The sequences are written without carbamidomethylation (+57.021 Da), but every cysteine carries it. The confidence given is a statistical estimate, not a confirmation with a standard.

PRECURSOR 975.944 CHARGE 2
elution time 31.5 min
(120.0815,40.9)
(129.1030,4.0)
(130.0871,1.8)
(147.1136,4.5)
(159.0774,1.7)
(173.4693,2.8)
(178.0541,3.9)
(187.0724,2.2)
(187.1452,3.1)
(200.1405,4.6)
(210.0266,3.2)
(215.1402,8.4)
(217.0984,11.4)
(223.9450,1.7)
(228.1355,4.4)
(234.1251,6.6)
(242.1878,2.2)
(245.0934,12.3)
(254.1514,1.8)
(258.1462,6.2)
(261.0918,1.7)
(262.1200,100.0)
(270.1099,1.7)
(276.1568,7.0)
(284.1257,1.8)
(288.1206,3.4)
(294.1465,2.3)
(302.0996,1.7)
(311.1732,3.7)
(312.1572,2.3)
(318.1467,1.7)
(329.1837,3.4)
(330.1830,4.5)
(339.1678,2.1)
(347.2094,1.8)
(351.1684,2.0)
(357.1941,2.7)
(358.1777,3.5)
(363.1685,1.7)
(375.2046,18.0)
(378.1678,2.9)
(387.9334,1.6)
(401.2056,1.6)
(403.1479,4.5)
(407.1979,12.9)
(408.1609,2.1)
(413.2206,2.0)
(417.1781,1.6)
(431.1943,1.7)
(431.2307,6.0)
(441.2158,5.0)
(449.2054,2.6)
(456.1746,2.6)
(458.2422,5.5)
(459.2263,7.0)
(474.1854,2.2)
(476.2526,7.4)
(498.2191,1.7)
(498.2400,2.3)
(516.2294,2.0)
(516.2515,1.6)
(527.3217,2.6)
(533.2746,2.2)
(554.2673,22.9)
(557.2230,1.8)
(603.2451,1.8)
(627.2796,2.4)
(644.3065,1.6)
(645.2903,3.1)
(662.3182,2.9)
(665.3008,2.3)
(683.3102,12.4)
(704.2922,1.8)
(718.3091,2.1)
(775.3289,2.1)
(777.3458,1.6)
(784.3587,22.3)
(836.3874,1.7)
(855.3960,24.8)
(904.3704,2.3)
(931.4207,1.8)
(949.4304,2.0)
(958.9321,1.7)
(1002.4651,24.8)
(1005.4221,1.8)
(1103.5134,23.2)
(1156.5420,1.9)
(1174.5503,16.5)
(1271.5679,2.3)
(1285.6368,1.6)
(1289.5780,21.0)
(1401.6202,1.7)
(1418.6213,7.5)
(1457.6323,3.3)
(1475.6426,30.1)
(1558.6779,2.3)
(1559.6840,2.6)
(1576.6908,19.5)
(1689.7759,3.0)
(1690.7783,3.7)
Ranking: {"FNLTGEDATFATEFMEK": "99%"}
PTMs: none
Calculated mass: 1949.8717 Da
Intensity explained: 85%
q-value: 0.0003
Stretches of unproven order: F1-N2
Peak annotations:
- imm F, 120.0815
- y1-H2O, 129.1030
- y1-NH3, 130.0871
- y1, 147.1136
- internal-TG, 159.0774
- internal-GE, 187.0724
- internal-LT-CO, 187.1452
- internal-NL-CO, 200.1405
- internal-LT, 215.1402
- internal-NL, 228.1355
- a2, 234.1251
- b2-NH3, 245.0934
- y2-H2O, 258.1462
- internal-ME, 261.0918
- b2, 262.1200
- internal-TGE-H2O, 270.1099
- y2, 276.1568
- internal-TGE, 288.1206
- internal-GED, 302.0996
- internal-NLT-H2O, 311.1732
- internal-NLT, 329.1837
- a3, 347.2094
- b3-H2O, 357.1941
- b3-NH3, 358.1777
- b3, 375.2046
- internal-TEF, 378.1678
- internal-LTGE, 401.2056
- internal-TGED, 403.1479
- y3, 407.1979
- internal-EFM, 408.1609
- internal-FATE, 449.2054
- b4-H2O, 458.2422
- b4-NH3, 459.2263
- b4, 476.2526
- b5-NH3, 516.2515
- b5, 533.2746
- y4, 554.2673
- b6-H2O, 644.3065
- y11^2+, 645.2903
- b6, 662.3182
- y5-H2O, 665.3008
- y5, 683.3102
- b7, 777.3458
- y6, 784.3587
- y15-H2O^2+, 836.3874
- y7, 855.3960
- b9-H2O, 931.4207
- b9, 949.4304
- y8, 1002.4651
- y9, 1103.5134
- y10-H2O, 1156.5420
- y10, 1174.5503
- y11-H2O, 1271.5679
- y11, 1289.5780
- y12, 1418.6213
- y13-H2O, 1457.6323
- y13, 1475.6426
- y14-H2O, 1558.6779
- y14-H2O isotope, 1559.6840
- y14, 1576.6908
- y15, 1689.7759
- y15 isotope, 1690.7783

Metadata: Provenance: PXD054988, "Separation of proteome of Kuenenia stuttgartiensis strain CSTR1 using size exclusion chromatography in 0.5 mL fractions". The sample comes from Candidatus Kuenenia stuttgartensis. Conditions of this sample: run type: fraction series; strain: CSTR1; material: cell extract; extract: size exclusion fraction F3 (0.5 mL); fraction: F3. Digestion was done with trypsin. For these measurements the instrument was Orbitrap Fusion and fragmentation was done by HCD.